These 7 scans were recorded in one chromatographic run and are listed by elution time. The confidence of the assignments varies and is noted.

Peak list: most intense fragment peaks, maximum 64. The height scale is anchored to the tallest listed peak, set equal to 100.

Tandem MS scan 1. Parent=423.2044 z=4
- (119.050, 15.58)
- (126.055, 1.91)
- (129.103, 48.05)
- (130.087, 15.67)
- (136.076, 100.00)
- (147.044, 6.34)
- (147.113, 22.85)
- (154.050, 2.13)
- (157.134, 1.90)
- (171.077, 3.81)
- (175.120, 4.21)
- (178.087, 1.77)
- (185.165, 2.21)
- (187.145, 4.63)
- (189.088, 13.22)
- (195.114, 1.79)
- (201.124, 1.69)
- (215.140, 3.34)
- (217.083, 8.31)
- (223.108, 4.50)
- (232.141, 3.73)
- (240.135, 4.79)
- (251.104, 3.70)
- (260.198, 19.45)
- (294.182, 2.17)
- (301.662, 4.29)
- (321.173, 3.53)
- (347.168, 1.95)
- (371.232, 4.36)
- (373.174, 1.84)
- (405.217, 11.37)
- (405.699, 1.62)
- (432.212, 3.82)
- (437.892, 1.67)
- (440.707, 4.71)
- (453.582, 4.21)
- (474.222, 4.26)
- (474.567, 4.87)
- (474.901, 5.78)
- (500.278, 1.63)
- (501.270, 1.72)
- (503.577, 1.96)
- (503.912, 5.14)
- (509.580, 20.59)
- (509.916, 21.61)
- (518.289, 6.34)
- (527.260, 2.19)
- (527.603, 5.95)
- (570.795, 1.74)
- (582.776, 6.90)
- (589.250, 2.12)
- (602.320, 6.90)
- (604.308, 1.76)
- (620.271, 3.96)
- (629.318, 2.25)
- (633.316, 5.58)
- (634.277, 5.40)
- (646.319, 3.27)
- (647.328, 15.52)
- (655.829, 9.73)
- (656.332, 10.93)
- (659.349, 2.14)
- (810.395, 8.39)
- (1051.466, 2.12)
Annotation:
y1 +K	147.113
y2 +I	260.198
y4 +EE	518.289
y5 +E	647.328
y6 +Y	810.395
y6 2+	405.699
y8 2+ +DK	527.260
y10 2+ +KE	655.829
y12 3+ +SE	509.580
b2 +YS	251.104
b7 2+	440.707
y1-H2O	129.103
y1-NH3	130.087
y3-H2O	371.232
y4-H2O	500.278
y5-H2O	629.318
y9-H2O 2+	582.776
a2	223.108
internal-SE-CO	189.088
internal-SE	217.083
internal-KED	373.174
internal-SEKE	474.222
internal-KEDK	501.270
immonium Y	136.076
y12 3+ iso1	509.916
y10 2+ iso1	656.332
Proposed sequence: YSEKEDKYEEEIK, probability 70%; else YSQ[Deamidated]KEDKYEEEIK, probability 20%
The fragments do not clearly separate these candidates.

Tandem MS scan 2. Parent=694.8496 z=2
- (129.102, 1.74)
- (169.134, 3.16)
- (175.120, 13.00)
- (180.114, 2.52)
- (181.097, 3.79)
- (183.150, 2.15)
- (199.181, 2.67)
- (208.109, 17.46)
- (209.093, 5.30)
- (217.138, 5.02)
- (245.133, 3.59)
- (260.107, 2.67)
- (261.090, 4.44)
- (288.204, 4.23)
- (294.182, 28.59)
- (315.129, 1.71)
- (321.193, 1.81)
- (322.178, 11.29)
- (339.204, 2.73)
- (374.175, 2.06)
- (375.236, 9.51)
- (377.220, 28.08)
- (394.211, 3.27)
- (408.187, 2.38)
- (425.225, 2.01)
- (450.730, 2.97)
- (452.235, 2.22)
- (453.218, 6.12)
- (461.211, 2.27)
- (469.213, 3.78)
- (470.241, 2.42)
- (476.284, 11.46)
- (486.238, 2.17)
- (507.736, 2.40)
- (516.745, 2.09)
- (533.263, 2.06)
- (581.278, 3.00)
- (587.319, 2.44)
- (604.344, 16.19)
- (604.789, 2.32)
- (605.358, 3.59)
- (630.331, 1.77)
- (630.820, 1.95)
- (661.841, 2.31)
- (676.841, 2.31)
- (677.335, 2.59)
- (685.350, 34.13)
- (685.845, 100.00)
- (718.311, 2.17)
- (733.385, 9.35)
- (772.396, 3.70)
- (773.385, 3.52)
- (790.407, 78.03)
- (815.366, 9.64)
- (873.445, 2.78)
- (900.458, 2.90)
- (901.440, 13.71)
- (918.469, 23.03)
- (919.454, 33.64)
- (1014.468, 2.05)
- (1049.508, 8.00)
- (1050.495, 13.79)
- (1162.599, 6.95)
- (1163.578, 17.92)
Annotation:
y1 +R	175.120
y2 +I	288.204
y3 +S	375.236
y4 +T	476.284
y5 +Q	604.344
y6 +E	733.385
y7 +G	790.407
y8 +Q[Deamidated]	919.454
y9 +M	1050.495
y10 +L	1163.578
y11 2+ +P	630.820
b3 +QPL	339.204
b4 +M	470.241
b9	1014.468
y5-NH3	587.319
y7-H2O	772.396
y7-NH3	773.385
y8-H2O	901.440
y9-H2O 2+	516.745
b2-H2O	208.109
b2-NH3	209.093
b3-H2O	321.193
b3-NH3	322.178
b4-H2O	452.235
b4-NH3	453.218
b5-H2O	581.278
precursor-H2O 2+	685.845
internal-LM-CO	217.138
internal-LM	245.133
internal-MQ[Deamidated]	261.090
internal-GEQ	315.129
internal-LMQ[Deamidated]	374.175
Proposed sequence: QPLMQ[Deamidated]GEQTSIR, probability 95%
Calculated mass: 1387.6766 Da | Error: +5.8 ppm | Protein match: Kelch-like protein 34 (KLHL34, Q8N239)

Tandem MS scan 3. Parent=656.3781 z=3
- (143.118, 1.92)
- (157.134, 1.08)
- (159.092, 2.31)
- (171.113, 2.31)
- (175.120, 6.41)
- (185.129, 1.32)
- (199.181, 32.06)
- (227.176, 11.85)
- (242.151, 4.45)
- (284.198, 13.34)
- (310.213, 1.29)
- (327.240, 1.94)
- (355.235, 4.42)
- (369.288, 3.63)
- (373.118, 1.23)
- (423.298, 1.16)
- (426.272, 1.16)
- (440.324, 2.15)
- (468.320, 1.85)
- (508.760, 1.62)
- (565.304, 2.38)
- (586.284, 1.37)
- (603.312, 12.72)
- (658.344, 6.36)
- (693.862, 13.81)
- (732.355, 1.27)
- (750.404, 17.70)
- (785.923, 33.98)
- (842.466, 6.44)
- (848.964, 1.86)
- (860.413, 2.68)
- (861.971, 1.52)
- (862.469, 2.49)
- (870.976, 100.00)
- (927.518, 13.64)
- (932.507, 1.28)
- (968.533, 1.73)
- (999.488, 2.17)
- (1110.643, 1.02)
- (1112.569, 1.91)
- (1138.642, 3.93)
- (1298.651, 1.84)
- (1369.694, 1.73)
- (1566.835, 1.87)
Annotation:
y1 +R	175.120
y5	603.312
y6 +E	732.355
y7 +Q	860.413
y8 2+ +R	508.760
y9 2+ +L	565.304
y10 2+ +W	658.344
y11 2+ +A	693.862
y12 2+ +L	750.404
y13 2+ +A	785.923
y14 2+ +L	842.466
y15 2+ +G	870.976
y16 2+ +L	927.518
b2 +LL	227.176
b3 +G	284.198
b5 +LA	468.320
y5-NH3	586.284
y8-NH3	999.488
y9-NH3	1112.569
y10-NH3	1298.651
y11-NH3	1369.694
y15-H2O 2+	861.971
y15-NH3 2+	862.469
a2	199.181
a5	440.324
internal-LG-CO	143.118
internal-LA-CO	157.134
internal-LG	171.113
internal-LA	185.129
internal-GLA	242.151
internal-LGLA	355.235
immonium W	159.092
Proposed sequence: LLGLALAWLRQEPTTER, probability 99%
Calculated mass: 1966.1000 Da | Error: +6.3 ppm | Protein match: Kelch-like protein 34 (KLHL34, Q8N239)

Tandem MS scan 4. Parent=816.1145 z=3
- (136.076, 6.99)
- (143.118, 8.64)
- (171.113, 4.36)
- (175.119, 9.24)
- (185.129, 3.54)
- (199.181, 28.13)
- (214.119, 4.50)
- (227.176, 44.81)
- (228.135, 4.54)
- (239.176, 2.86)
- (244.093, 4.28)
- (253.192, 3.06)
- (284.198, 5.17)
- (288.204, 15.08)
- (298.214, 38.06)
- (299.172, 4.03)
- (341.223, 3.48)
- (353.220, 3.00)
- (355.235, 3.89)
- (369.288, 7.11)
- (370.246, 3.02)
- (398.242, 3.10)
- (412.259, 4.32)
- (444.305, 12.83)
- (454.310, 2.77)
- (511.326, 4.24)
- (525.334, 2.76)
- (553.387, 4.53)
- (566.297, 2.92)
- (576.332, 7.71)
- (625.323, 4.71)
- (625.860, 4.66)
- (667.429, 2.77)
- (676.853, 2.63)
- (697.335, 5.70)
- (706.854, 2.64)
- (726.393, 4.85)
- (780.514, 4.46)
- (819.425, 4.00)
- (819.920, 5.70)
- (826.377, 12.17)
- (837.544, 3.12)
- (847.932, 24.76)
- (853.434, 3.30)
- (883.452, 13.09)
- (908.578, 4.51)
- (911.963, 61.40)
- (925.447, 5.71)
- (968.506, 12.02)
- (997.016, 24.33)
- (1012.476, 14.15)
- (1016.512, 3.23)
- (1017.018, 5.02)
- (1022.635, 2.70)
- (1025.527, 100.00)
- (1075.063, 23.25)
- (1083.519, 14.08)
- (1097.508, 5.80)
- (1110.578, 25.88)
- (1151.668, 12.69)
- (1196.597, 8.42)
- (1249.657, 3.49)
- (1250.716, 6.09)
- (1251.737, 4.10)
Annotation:
y1 +R	175.119
y3 +LR	444.305
y6 +MYD	853.434
y11 2+	676.853
y12 2+ +V	726.393
y14 2+ +GE	819.425
y15 2+ +G	847.932
y16 2+ +A	883.452
y17 2+ +G	911.963
y18 2+ +L	968.506
y19 2+ +G	997.016
y20 2+ +G	1025.527
y21 2+ +V	1075.063
y22 2+ +A	1110.578
b2 +LL	227.176
b3 +A	298.214
b6 +VGG	511.326
y20-H2O 2+	1016.512
y20-NH3 2+	1017.018
a2	199.181
internal-AV-CO	143.118
internal-AV	171.113
internal-LA	185.129
internal-VGG	214.119
internal-AVG	228.135
internal-GGE	244.093
internal-LAV	284.198
internal-GLGA	299.172
immonium Y	136.076
y14 2+ iso1	819.920
Proposed sequence: LLAVGGLGAGGEVLASVEMYDLRR, probability 99%
Calculated mass: 2445.3050 Da | Error: +6.8 ppm | Protein match: Kelch-like protein 34 (KLHL34, Q8N239)

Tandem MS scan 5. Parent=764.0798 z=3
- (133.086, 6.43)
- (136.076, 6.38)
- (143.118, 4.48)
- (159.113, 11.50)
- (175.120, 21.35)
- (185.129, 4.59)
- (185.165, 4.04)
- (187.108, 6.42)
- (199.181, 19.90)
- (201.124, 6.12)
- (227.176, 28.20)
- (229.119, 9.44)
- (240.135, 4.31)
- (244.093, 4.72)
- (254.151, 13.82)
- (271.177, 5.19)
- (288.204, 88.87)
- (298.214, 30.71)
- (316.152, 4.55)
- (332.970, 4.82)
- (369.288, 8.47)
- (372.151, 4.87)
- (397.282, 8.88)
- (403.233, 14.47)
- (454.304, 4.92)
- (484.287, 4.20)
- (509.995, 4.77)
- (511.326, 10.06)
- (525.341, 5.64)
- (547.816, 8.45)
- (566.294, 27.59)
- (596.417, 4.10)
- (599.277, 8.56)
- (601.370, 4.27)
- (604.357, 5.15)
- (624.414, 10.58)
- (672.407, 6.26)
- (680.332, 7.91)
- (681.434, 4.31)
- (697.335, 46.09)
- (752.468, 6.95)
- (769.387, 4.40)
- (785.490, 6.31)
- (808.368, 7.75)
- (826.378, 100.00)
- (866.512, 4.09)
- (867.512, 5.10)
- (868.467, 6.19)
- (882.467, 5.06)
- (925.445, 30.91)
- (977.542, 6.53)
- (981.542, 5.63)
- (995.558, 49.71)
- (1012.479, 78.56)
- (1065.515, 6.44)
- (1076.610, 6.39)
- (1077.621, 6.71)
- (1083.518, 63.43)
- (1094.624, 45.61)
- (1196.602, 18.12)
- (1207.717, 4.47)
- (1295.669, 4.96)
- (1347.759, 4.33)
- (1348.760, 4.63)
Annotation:
y1 +R	175.120
y2 +L	288.204
y3 +D	403.233
y4 +Y	566.294
y5 +M	697.335
y6 +E	826.378
y7 +V	925.445
y8 +S	1012.479
y9 +A	1083.518
y10 +L	1196.602
y11 +V	1295.669
b2 +LL	227.176
b3 +A	298.214
b4 +V	397.282
b5 +G	454.304
b6 +G	511.326
b7 +L	624.414
b8 +G	681.434
b9 +A	752.468
b11 +GG	866.512
b12 +E	995.558
b13 +V	1094.624
b14 +L	1207.717
y2-NH3	271.177
y6-H2O	808.368
y9-H2O	1065.515
b12-H2O	977.542
b13-H2O	1076.610
b16-H2O	1347.759
a2	199.181
a4	369.288
a7	596.417
internal-SV-CO	159.113
internal-LA	185.129
internal-SV	187.108
internal-EV-CO	201.124
internal-EV	229.119
internal-GGE	244.093
internal-SVE	316.152
immonium Y	136.076
b13-H2O iso1	1077.621
b16-H2O iso1	1348.760
Proposed sequence: LLAVGGLGAGGEVLASVEMYDLR, probability 99%
Calculated mass: 2289.2039 Da | Error: +6.0 ppm | Protein match: Kelch-like protein 34 (KLHL34, Q8N239)

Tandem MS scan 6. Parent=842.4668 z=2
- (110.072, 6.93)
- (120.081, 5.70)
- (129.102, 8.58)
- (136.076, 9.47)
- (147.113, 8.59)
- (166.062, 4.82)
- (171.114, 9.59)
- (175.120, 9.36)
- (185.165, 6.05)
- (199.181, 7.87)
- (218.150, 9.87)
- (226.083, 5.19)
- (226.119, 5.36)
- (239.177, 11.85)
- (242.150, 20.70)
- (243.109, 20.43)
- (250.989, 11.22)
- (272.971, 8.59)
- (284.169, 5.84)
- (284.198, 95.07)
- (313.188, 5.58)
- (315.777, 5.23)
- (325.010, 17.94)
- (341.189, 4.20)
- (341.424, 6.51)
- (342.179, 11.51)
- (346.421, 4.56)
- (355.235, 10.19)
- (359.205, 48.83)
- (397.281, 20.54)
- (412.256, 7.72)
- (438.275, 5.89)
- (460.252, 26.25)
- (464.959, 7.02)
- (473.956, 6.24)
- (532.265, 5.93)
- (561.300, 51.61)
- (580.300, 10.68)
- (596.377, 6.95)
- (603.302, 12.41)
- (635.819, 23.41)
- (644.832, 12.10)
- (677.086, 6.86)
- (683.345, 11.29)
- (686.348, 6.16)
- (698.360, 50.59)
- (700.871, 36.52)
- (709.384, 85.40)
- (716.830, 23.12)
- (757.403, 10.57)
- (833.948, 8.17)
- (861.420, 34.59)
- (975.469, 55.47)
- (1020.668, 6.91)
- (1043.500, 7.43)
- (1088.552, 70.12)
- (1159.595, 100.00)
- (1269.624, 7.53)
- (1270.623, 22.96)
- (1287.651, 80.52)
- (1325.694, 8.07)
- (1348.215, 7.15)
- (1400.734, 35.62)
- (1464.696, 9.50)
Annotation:
y1 +R	175.120
y3 +PS	359.205
y4 +T	460.252
y5 +T	561.300
y6 +H	698.360
y7 +Y	861.420
y8 +N	975.469
y9 +L	1088.552
y10 +A	1159.595
y10 2+	580.300
y11 +Q	1287.651
y12 +I	1400.734
y12 2+	700.871
b2 +GL	171.114
b3 +I	284.198
b4 +I	397.281
b6 +QA	596.377
y3-NH3	342.179
y11-NH3	1270.623
y11-NH3 2+	635.819
precursor-NH3 2+	833.948
internal-IQ	242.150
internal-IQA	313.188
internal-IIQ	355.235
immonium H	110.072
immonium Y	136.076
Proposed sequence: GLIIQALNYHTTPSR, probability 99%
Calculated mass: 1682.9104 Da | Error: +5.1 ppm | Protein match: Kelch-like protein 34 (KLHL34, Q8N239)

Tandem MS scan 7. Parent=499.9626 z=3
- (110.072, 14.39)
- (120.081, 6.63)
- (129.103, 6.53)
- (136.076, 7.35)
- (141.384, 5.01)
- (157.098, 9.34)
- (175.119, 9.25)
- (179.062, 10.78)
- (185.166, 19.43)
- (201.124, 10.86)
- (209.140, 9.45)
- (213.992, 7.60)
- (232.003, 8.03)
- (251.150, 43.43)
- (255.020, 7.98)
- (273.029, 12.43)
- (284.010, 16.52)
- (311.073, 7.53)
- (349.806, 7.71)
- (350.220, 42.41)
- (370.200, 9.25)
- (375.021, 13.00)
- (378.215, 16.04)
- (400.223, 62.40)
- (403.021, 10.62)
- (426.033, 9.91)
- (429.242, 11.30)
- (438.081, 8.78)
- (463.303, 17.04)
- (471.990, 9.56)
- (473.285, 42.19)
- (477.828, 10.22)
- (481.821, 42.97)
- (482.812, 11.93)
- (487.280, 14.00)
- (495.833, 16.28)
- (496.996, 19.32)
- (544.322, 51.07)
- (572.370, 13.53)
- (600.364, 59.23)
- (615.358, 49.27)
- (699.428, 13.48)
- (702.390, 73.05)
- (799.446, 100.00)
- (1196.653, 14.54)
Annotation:
y1 +R	175.119
y4 +GLQ	473.285
y5 +A	544.322
y6 +A	615.358
y7 +S	702.390
y8 +P	799.446
y8 2+	400.223
y12 3+	429.242
b3 +VIH	350.220
b4 +L	463.303
b5 +H	600.364
b6 +V	699.428
a2	185.166
a5	572.370
internal-IH	251.150
internal-HLHV	487.280
immonium H	110.072
Proposed sequence: VIHLHVPSAAGLQR, probability 99%
Calculated mass: 1496.8576 Da | Error: +5.6 ppm | Protein match: Kelch-like protein 34 (KLHL34, Q8N239)

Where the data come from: The sample originates from Homo sapiens. Protease: trypsin. Fragmentation was carried out by HCD.